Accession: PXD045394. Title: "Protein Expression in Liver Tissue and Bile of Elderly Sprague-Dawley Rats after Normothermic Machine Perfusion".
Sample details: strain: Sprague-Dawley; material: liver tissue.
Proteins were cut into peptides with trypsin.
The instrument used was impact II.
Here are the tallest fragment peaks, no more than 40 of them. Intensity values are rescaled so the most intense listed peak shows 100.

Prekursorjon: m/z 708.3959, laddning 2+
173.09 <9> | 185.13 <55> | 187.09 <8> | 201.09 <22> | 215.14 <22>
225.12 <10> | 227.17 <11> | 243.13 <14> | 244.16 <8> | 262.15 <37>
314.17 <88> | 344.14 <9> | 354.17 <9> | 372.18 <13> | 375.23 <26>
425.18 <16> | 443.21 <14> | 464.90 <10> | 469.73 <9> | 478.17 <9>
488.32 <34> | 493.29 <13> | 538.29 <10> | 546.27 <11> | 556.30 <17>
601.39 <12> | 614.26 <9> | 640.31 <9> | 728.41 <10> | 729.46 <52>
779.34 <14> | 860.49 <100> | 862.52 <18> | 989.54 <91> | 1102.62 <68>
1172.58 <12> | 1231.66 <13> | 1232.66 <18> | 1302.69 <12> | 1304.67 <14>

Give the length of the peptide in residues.
Residue count: 12.

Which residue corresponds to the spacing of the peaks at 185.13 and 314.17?
The interval measures 129.04 and matches glutamate (E), residue mass 129.04.

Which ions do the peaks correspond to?
y2 +SR (262.15) | y3 +L (375.23) | y4 +L (488.32) | y5 +L (601.39) | y6 +Q (729.46) | y7 +M (860.49) | y8 +E (989.54) | y9 +L (1102.62) | y10 +E (1231.66) | y11 +A (1302.69) | b2 +IA (185.13) | b3 +E (314.17) | b5 +LE (556.30) | b5-H2O (538.29) | int(AE-CO) (173.09) | int(AE) (201.09) | int(EL-CO) (215.14) | int(EL-H2O) (225.12) | int(EL) (243.13) | y10 isotope (1232.66)

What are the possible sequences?
IAELEMQLLLSR (very high)

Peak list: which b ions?
b2, b3 and b5.

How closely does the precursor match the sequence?
The deviation from the calculated m/z of 708.4000 is -5.7 ppm.

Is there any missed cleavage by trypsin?
Zero.

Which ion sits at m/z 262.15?
Ion y2 is the peak at m/z 262.15: the last 2 residues (SR), charge 1+.